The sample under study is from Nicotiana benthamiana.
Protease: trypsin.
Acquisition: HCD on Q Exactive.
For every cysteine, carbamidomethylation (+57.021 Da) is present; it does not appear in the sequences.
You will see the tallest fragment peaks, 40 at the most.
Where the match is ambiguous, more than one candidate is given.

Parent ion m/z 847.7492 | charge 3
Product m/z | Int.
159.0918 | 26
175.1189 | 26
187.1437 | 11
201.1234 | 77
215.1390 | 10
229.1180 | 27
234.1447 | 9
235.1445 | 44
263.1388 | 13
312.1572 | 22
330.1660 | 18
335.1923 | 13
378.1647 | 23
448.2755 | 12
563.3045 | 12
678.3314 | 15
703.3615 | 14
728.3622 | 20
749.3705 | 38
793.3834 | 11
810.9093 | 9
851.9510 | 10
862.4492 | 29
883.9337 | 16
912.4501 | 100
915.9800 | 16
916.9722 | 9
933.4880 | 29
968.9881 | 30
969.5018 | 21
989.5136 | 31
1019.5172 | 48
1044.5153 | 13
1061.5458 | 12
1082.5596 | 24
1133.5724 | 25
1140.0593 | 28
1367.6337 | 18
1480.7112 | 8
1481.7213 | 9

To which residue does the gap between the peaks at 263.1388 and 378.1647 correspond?
The match is aspartate (D): gap 115.0259, residue mass 115.0269.

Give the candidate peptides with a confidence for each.
VYDWFEERLEIQAIADDITSK (90%)

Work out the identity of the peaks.
159.0918 = y3-H2O++, 187.1437 = int(IT-CO), 201.1234 = int(DI-CO), 215.1390 = int(IT), 229.1180 = int(DI), 234.1447 = y2+, 235.1445 = a2+, 263.1388 = b2+, 312.1572 = int(DIT-H2O), 330.1660 = int(DIT), 335.1923 = y3+, 378.1647 = b3+, 448.2755 = y4+, 563.3045 = y5+, 678.3314 = y6+, 749.3705 = y7+, 862.4492 = y8+, 915.9800 = y16++, 933.4880 = y9+, 989.5136 = y17++, 1044.5153 = y10-NH3+, 1061.5458 = y10+, 1082.5596 = y18++, 1140.0593 = y19++, 1367.6337 = b10+, 1480.7112 = b11+, 1481.7213 = b11+ isotope